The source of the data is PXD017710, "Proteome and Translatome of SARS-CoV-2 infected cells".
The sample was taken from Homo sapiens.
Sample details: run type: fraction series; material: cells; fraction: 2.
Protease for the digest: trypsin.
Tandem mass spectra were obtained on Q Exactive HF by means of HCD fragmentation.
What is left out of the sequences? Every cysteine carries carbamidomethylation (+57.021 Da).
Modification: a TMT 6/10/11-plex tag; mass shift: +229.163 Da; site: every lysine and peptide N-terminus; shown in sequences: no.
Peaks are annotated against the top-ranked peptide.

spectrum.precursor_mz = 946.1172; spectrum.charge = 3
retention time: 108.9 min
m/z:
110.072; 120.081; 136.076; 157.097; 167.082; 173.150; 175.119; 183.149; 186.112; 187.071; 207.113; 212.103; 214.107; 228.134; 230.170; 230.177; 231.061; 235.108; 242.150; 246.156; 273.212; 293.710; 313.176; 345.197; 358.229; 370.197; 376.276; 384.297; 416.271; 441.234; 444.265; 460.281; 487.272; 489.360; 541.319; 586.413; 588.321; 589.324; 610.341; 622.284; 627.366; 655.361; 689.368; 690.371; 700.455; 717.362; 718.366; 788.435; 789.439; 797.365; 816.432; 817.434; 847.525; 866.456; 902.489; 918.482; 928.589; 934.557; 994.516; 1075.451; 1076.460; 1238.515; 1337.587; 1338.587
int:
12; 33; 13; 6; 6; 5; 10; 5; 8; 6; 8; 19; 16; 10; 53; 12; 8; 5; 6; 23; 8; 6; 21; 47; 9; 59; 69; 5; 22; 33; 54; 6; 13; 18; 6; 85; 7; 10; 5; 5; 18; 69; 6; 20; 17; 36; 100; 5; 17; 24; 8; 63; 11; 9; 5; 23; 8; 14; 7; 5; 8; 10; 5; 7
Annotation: 586.413 is y3, 655.361 is b4, 376.276 is y1, 444.265 is b2, 230.170 is cleaved tag, 345.197 is b1, 120.081 is immonium F, 416.271 is a2, 627.366 is a4, 489.360 is y2, 700.455 is y4, 934.557 is y6, 847.525 is y5, 866.456 is b6, 994.516 is b7, 541.319 is b3, 293.710 is y3²⁺
Sequences that fit:
1. DVPNPNQDDDDDEGFSFNPLK [99%]
Modified residues: only the fixed ones; Calculated monoisotopic mass: 2835.3241 Da; Precursor error: +2.0 ppm; Backbone bonds with an ion: 12 of 20; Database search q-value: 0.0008; Protein match: Nuclear cap-binding protein subunit 1 (NCBP1, Q09161); Protein's organism: Homo sapiens; Measured neutral mass: 2835.330 Da